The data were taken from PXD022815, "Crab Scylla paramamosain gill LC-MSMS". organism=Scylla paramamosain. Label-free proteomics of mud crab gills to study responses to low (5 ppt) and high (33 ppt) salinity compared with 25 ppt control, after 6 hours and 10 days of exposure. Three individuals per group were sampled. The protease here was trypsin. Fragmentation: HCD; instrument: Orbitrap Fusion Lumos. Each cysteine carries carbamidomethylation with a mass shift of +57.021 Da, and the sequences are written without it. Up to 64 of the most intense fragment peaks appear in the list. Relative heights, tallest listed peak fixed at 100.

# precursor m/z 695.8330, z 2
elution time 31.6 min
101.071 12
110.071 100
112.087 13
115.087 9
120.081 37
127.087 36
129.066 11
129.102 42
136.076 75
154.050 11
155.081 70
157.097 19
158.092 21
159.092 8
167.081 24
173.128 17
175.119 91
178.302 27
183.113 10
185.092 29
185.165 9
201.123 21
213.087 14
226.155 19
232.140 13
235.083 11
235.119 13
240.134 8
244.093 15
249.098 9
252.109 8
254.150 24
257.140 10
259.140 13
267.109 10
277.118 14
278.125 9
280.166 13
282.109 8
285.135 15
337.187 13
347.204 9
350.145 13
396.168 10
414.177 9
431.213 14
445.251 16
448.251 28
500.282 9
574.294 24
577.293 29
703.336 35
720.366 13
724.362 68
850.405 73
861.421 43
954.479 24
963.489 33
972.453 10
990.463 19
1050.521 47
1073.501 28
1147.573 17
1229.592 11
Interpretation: AGDPSLFEENVGR
How sure: 99%
Other contenders: nothing close
Modifications: none
Elemental formula: C59H91N17O22
Matched intensity: 30%
Bonds covered: 10 of 12
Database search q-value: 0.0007
Source protein: BRO1 domain-containing protein (O3P69_010403, A0AAW0TT00)
Protein's organism: Scylla paramamosain
Neutral mass: 1389.651 Da
Order not shown by the fragments: A1-G2, N10-V11
Assignments:
- a_2, 101.071
- immonium R-NH3, 112.087
- immonium F, 120.081
- b_2, 129.066
- y_1-NH3, 158.092
- y_1, 175.119
- y_2, 232.140
- b_3, 244.093
- y_4, 445.251
- y_5, 574.294
- y_6, 703.336
- y_7, 850.405
- y_8, 963.489
- y_9, 1050.521
- y_10, 1147.573